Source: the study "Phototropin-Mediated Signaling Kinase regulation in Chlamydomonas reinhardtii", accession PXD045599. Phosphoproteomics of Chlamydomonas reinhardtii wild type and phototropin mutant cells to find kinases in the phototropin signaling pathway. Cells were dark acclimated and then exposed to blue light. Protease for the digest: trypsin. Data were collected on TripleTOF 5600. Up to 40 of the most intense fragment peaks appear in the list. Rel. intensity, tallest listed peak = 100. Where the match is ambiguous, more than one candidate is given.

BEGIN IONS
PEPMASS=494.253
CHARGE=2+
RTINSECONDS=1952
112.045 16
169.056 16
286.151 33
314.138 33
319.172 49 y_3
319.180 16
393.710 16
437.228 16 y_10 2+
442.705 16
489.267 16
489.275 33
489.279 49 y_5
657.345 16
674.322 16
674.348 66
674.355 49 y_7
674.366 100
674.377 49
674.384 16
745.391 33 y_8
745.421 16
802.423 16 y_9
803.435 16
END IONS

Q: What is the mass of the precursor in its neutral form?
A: 986.491 Da; that is (m/z − 1.00728) times 2.

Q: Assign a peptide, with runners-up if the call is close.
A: GGAGAGQAVSGR
Estimated probability: 99%

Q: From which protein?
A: RRM domain-containing protein (CHLRE_02g093975v5, A0A2K3E1C6), residues 1169 to 1180.